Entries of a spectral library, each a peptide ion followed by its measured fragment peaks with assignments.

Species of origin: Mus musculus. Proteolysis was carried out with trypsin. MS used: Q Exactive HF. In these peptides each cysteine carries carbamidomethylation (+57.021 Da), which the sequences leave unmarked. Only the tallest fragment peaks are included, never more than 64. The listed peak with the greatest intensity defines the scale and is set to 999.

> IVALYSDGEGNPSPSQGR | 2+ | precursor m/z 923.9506
132.50 13
136.08 97 imm. Y
157.13 38 int AL-CO
171.11 18 int VA
175.12 21 y1
185.13 40 int AL
185.16 201 a2
213.16 369 b2
215.46 68
232.14 93 y2
239.18 23
249.16 52 int LY-CO
277.15 46 int LY
284.20 603 b3
298.21 19
303.17 15
348.19 75 int ALY
352.26 10
353.22 14
360.20 20 y3
369.29 84 a4
376.22 17
397.28 69 b4
402.24 19
419.27 33
447.26 56 int VALY
461.28 17
527.26 44 y5-NH3
544.28 390 y5
596.81 15
631.32 79 y6
668.33 15
677.78 12
694.35 15
710.36 24 y7-H2O
711.34 55 y7-NH3
728.37 999 y7
729.24 18
825.38 21 y8-NH3
842.41 89 y8
899.43 478 y9
901.42 31
1028.48 83 y10
1068.49 21
1085.50 762 y11
1200.53 259 y12
1269.55 64 y13-H2O
1287.55 762 y13
1289.54 102
1432.63 33
1433.61 80
1450.62 341 y14
1563.69 66 y15
1634.74 103 y16
Posterior probability: 0.99

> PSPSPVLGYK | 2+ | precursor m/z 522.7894
84.04 12
84.08 98 imm. K-NH3
86.10 122 imm. L/I
102.06 20
110.07 15
119.59 11
129.10 137 y1-H2O
130.09 75 y1-NH3
136.08 78 imm. Y
139.09 35
140.07 12
147.11 150 y1
149.04 12
157.10 999 a2
159.09 12
167.08 89 b2-H2O
169.13 166 int PV-CO
170.06 15
185.09 630 b2
185.17 17
195.08 16
197.13 133 int PV
215.10 20
219.85 10
224.10 118
230.15 11
244.17 18
248.16 43
254.12 11
264.13 20 b3-H2O
266.15 19 int SPV-H2O
272.12 17 int SPS
277.67 11
282.14 17 b3
284.16 17 int SPV
286.14 16
300.06 29
301.06 15
310.17 41 y2
310.21 67 int PVL
353.22 87
367.19 173 y3
367.24 18
381.21 105 int PSPV
424.96 16
430.75 71 y8(2+)
431.20 84
454.27 15
466.30 23
480.28 362 y4
494.30 30 int PSPVL
502.30 80
530.30 81 int PVLGY
533.31 63
551.32 74 int PSPVLG
579.35 68 y5
676.40 971 y6
763.44 327 y7
773.41 42
860.49 391 y8
947.52 60 y9
Posterior probability: 0.99

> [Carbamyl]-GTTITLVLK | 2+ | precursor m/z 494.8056
72.08 80 imm. V
74.06 91 imm. T
84.04 83
84.08 84 imm. K-NH3
86.10 999 imm. L/I
87.06 32
101.03 28 b1
120.08 143
129.10 248 y1-H2O
130.09 114 y1-NH3
139.12 42
141.07 29
147.11 196 y1
156.08 50
157.10 34
159.08 33
175.12 83
184.07 55 b2-H2O
185.09 29
185.17 51 int LV-CO
187.14 90 int TI-CO
189.12 163
197.13 28 int TI-H2O
199.18 36
201.13 31
213.16 48 int LV
214.12 76
215.14 110 int TI
224.10 48
225.13 37
228.13 36
232.08 36
242.11 53
242.19 35 y2-H2O
257.12 46
260.20 174 y2
267.11 94
275.08 27
285.12 108 b3-H2O
298.18 28
310.21 59
314.21 106 int TLV
326.17 30
346.12 44
357.18 27
359.26 69 y3
387.27 76
401.16 66
406.25 37
411.26 39
456.24 36
459.20 46
472.35 71 y4
481.24 59
500.36 48
569.33 28
573.40 285 y5
588.24 37
670.29 31
686.48 114 y6
787.52 44 y7
852.55 108
909.57 58
927.58 85
Posterior probability: 0.85